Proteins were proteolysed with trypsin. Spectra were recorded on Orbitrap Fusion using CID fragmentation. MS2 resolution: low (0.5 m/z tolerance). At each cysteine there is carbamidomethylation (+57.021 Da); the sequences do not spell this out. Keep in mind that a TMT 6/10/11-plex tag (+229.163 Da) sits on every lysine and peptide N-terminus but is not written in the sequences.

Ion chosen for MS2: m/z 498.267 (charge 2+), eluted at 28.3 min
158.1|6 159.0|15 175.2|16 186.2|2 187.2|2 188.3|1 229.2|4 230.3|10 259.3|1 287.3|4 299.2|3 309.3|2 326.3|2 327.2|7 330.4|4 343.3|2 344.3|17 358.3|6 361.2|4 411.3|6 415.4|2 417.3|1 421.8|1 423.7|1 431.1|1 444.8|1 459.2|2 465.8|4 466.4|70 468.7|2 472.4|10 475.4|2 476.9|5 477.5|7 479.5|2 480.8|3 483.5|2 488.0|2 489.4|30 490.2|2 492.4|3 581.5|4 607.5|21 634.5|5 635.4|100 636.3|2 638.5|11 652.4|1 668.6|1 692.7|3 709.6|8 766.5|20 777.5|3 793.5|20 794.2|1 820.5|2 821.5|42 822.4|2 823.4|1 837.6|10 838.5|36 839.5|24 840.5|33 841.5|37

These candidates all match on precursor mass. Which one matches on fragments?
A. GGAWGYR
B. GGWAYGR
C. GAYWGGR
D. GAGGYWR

Answer: D
b and y ion matches: 9 for A, 8 for B, 7 for C and 11 for D.

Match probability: 99%
Annotation:
158.1 y1-NH3
159.0 W immonium
175.2 y1
287.3 b1
330.4 a2
344.3 y2-NH3
358.3 b2
361.2 y2
415.4 b3
472.4 b4
489.4 p-H2O(2+)
581.5 y4
607.5 a5
635.4 b5
636.3 b5 13C
638.5 y5
709.6 y6
793.5 a6
821.5 b6
822.4 b6 13C